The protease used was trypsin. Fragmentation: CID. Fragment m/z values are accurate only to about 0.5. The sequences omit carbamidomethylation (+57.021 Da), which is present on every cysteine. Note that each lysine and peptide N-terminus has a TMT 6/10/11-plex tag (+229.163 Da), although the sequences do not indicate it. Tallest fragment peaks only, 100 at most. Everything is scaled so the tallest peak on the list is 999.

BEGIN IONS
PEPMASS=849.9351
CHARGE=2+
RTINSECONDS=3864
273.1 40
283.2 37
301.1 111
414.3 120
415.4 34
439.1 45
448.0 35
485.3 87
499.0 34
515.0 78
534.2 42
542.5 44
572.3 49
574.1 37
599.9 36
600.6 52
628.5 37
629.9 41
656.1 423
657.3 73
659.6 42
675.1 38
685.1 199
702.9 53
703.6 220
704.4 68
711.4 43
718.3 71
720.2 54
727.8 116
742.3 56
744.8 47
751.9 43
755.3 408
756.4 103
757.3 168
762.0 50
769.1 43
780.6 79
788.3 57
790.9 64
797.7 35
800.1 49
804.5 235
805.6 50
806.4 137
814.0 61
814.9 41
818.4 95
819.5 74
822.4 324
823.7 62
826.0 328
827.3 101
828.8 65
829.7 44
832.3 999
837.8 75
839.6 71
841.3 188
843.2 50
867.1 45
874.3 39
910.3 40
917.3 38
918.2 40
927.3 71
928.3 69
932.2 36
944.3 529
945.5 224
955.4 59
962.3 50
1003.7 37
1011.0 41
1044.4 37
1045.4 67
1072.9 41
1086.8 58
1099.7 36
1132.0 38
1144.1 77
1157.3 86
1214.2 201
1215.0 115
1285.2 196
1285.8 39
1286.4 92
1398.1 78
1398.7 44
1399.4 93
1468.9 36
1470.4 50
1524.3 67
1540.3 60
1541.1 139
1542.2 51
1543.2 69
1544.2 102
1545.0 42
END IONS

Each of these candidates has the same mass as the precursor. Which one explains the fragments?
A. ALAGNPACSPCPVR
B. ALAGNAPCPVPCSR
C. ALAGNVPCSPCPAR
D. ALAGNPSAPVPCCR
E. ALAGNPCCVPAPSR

ALAGNVPCSPCPAR, option C. b and y ions matched to peaks: 11 for A, 11 for B, 14 for C, 11 for D and 10 for E.

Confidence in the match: 99%
Matched peaks: 273.1 [a1], 301.1 [b1], 414.3 [b2], 415.4 [b2 isotope], 485.3 [b3], 656.1 [b5], 657.3 [b5 isotope], 755.3 [b6], 756.4 [b6 isotope], 927.3 [y8-NH3], 944.3 [y8], 945.5 [y8 isotope], 1157.3 [y10], 1214.2 [y11], 1215.0 [y11 isotope], 1285.2 [y12], 1398.7 [y13]